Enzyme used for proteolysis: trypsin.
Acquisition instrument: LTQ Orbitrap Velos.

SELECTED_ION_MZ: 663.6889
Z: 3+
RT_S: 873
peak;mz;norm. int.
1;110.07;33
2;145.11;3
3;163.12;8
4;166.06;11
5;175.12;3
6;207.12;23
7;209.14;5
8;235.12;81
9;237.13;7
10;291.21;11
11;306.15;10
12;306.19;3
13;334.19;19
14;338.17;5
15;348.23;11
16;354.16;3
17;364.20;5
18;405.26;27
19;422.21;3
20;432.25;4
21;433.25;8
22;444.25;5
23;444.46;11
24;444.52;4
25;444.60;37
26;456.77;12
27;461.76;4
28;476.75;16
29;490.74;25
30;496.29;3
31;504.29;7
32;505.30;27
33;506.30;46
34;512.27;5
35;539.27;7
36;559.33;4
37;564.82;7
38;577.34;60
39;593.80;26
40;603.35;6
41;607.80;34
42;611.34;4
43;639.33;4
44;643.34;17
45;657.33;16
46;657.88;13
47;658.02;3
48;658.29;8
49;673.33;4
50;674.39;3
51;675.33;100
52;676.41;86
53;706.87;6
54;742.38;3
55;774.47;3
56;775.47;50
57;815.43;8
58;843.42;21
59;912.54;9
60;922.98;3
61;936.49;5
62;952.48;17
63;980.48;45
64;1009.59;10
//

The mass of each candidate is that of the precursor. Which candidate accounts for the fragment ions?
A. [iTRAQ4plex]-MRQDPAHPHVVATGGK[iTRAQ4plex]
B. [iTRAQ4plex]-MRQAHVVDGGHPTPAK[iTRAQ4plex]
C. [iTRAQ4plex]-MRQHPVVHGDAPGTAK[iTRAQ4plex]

[iTRAQ4plex]-MRQDPAHPHVVATGGK[iTRAQ4plex], listed as A.

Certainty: firm, 99%
Peak assignments:
291.21 → y1
348.23 → y2
405.26 → y3
506.30 → y4
577.34 → y5
676.41 → y6
775.47 → y7
912.54 → y8
456.77 → y8++
1009.59 → y9
505.30 → y9++
432.25 → b2
675.33 → b4
338.17 → b4++
843.42 → b6
422.21 → b6++
980.48 → b7
490.74 → b7++
539.27 → b8++
607.80 → b9++
657.33 → b10++
706.87 → b11++
742.38 → b12++
559.33 → y5-H2O
496.29 → y9-H2O++
564.82 → y10-H2O++
815.43 → a6
952.48 → a7
207.12 → int HP-CO
209.14 → int HV-CO
235.12 → int HP
237.13 → int HV
306.15 → int PAH
334.19 → int PHV
433.25 → int PHVV
504.29 → int PHVVA
639.33 → int PAHPHV
110.07 → imm(H)